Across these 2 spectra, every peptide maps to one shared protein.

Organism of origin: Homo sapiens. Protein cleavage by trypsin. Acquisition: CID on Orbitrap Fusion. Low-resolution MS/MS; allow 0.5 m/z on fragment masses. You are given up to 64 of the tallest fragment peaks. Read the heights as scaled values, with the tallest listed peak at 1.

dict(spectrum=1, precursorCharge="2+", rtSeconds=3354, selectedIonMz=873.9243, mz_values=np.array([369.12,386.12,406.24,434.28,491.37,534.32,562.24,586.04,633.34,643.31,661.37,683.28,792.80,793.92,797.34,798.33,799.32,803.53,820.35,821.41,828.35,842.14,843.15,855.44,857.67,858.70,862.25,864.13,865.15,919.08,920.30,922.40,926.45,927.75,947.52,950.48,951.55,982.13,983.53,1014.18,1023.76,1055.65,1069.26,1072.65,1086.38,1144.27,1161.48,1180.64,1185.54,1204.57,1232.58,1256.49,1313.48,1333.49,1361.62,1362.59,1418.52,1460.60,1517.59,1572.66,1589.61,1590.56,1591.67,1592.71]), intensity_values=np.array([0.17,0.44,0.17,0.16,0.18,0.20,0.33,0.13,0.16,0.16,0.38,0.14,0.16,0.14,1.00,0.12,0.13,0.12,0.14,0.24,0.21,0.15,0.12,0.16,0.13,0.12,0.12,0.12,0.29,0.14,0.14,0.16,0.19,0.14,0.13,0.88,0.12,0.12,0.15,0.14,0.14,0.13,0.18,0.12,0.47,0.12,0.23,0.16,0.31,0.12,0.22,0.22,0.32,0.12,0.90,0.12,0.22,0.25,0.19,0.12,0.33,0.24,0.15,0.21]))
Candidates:
1. [TMT6plex]-GFGAVC[Carbamidomethyl]EPNAEGPGR (0.99)
Peak identities: y4+ (386.12), y8+ (797.34), y9+ (926.45), y10+ (1086.38), y11+ (1185.54), y12+ (1256.49), y13+ (1313.48), y14+ (1460.60), b2+ (434.28), b3+ (491.37), b4+ (562.24), b5+ (661.37), b6+ (821.41), b7+ (950.48), b9+ (1161.48), b10+ (1232.58), b11+ (1361.62), b12+ (1418.52), b14+ (1572.66), y4-NH3+ (369.12), y7-NH3+ (683.28), b5-H2O+ (643.31), a2+ (406.24), a4+ (534.32), a5+ (633.34), a7+ (922.40), a10+ (1204.57), prec-H2O++ (865.15), y8+ isotope (798.33), b7+ isotope (951.55), b11+ isotope (1362.59)

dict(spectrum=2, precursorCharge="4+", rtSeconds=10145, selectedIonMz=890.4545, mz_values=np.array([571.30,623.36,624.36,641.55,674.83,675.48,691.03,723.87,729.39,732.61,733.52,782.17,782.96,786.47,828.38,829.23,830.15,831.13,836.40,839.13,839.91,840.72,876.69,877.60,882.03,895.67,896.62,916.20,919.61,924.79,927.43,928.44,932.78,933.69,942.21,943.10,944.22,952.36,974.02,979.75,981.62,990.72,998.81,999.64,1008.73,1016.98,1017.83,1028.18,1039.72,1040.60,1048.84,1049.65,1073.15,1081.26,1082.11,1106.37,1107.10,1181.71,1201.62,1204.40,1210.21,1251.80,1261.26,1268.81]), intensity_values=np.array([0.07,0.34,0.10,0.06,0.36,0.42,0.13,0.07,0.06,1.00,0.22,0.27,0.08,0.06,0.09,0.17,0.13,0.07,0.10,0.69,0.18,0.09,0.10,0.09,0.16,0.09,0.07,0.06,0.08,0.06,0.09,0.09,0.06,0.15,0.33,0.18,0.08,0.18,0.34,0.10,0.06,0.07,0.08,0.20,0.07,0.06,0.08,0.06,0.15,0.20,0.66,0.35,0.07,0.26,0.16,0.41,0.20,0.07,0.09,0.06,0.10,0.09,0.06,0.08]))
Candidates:
1. REEEANVVLTGTVEEILNVDPVQHTYSC[Carbamidomethyl]K[TMT6plex] (0.99)
Peak identities: y3+ (623.36), y4+ (786.47), y9++ (674.83), y10++ (732.61), y12++ (839.13), y13++ (895.67), y14++ (952.36), y16++ (1081.26), b6+ (729.39), b7+ (828.38), b8+ (927.43), b9+ (1040.60), b10++ (571.30), b15++ (829.23), b17++ (942.21), b19++ (1048.84), b20++ (1106.37), b22++ (1204.40), b26+++ (979.75), b16-H2O++ (876.69), b19-H2O++ (1039.72), y8+ or y20-NH3++ (1251.80), y3+ isotope (624.36)

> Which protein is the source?
Agrin (AGRN, O00468).